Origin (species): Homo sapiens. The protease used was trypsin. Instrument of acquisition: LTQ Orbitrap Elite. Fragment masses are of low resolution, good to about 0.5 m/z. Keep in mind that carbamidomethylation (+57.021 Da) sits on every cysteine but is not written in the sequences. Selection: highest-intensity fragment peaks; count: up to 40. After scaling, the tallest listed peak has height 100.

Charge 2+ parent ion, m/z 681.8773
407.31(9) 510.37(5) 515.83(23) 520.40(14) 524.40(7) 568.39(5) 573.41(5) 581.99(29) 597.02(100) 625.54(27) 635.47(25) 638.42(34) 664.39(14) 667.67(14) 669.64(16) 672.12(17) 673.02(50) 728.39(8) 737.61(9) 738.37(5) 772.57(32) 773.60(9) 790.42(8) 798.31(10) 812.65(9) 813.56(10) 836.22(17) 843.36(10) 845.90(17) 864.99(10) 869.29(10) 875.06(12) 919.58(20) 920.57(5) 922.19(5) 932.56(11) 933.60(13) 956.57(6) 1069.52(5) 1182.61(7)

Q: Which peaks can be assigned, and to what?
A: 407.31 [y3 +LIR[Label:13C(6)]], 520.40 [y4 +I], 635.47 [y5 +D], 772.57 [y6 +H], 919.58 [y7 +F], 524.40 [y8^2+ +Q], 581.99 [y9^2+ +D], 625.54 [y10^2+ +S], 728.39 [b6], 843.36 [b7 +D], 956.57 [b8 +I], 1069.52 [b9 +L], 1182.61 [b10 +I], 673.02 [parent-H2O^2+], 773.60 [y6 isotope], 920.57 [y7 isotope]

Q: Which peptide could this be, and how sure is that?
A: LSDQFHDILIR[Label:13C(6)]
Match probability: 99%